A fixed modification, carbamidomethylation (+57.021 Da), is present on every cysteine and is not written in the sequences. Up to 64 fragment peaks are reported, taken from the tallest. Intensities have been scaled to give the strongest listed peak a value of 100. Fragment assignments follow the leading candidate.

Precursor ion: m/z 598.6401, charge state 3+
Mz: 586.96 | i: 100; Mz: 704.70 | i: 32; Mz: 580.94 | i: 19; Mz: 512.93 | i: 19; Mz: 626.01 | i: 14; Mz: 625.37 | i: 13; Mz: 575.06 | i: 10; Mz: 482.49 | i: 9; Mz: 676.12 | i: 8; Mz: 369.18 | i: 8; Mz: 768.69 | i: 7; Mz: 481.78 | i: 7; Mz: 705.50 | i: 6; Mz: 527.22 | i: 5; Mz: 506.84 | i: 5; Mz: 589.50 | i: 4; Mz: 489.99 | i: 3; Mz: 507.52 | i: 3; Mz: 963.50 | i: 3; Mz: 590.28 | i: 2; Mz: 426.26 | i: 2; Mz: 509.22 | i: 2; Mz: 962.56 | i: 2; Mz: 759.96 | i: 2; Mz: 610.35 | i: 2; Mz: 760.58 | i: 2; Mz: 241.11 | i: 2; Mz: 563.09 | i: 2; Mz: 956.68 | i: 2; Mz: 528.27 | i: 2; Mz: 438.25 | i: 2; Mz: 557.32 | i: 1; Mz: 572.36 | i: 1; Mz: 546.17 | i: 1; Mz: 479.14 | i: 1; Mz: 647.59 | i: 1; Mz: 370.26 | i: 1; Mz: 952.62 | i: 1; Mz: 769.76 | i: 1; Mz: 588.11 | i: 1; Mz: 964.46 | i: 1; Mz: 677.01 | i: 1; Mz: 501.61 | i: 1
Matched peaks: 489.99 -> y10++, 575.06 -> y12++ +GI, 625.37 -> y13++ +T, 676.12 -> y14++ +T, 704.70 -> y15++ +G, 768.69 -> y16++ +Q, 512.93 -> y16+++, 586.96 -> b12++, 369.18 -> b3-H2O, 426.26 -> b4-H2O, 527.22 -> b5-H2O, 370.26 -> b3-H2O isotope, 528.27 -> b5-H2O isotope
Sequence: EEQGTTGIGEGIAIPHGK
Certainty: 0.90
Modified residues: none
Molecular formula: C76H124N22O28
Calculated monoisotopic mass: 1792.8955 Da
Share of listed intensity explained: 67%
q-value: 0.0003
Residues the ladder does not order: G7-I8, G9-I12, A13-K18

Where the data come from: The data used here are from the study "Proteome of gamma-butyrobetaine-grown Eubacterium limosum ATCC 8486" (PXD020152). The sample derives from Eubacterium limosum. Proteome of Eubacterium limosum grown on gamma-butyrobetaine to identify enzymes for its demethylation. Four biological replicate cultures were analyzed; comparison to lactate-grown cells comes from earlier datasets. Recorded for this sample: strain: ATCC 8486; genome: CP019962.1; material: cells; treatment: gamma-butyrobetaine as growth substrate; dose: 50 mM; medium: defined anaerobic low salt medium. The peptides come from proteins digested with trypsin. Source instrument: Orbitrap Fusion. Fragment tolerance: 0.5 m/z.